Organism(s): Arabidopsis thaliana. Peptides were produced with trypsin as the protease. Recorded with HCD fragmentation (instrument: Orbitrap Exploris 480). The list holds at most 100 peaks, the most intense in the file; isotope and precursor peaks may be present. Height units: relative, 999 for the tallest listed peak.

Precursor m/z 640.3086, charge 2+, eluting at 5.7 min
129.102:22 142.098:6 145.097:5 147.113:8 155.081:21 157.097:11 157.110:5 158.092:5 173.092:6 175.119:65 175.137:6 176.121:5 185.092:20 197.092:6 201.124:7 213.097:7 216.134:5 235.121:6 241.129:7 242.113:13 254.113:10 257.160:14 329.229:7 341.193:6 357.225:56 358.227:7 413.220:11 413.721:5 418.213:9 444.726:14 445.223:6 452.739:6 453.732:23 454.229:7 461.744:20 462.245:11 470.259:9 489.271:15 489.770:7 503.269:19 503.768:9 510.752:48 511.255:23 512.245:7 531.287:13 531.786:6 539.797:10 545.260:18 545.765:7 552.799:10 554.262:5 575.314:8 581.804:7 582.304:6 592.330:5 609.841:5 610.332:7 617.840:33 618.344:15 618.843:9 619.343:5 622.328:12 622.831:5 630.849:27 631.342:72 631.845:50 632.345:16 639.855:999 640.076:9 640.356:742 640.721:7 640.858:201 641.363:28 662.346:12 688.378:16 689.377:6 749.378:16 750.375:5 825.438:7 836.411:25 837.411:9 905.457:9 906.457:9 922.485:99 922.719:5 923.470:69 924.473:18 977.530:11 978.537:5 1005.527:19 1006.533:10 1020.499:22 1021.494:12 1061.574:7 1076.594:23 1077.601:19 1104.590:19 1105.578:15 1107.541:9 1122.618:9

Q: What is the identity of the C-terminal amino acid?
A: The residue is lysine (K).

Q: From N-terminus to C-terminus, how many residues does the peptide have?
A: It has 14 residues.

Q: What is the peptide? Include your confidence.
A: ATSPSSSSSAGNVK
Certainty: confident
Alternatives: none

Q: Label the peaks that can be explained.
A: y1 = 147.113; y6 = 575.314; y7 = 662.346; y8 = 749.378; y9 = 836.411; y11 = 1020.499; y11^2+ = 510.752; y12^2+ = 554.262; b2 = 173.092; y1-18 = 129.102; y12-18^2+ = 545.260; b2-18 = 155.081; b3-18 = 242.113; a2 = 145.097; y11^2+ iso1 = 511.255; y12-18^2+ iso1 = 545.765; y8 iso1 = 750.375; y9 iso1 = 837.411; y11 iso1 = 1021.494

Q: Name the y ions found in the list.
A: y1, y6, y7, y8, y9, y11 and y12.

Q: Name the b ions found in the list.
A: b2.

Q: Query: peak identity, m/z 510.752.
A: Peak m/z 510.752 -> y11^2+: the last 11 residues (PSSSSSAGNVK), charge 2+.

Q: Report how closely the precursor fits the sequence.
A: The calculated m/z equals 640.3099; accordingly, the error equals -2.0 ppm.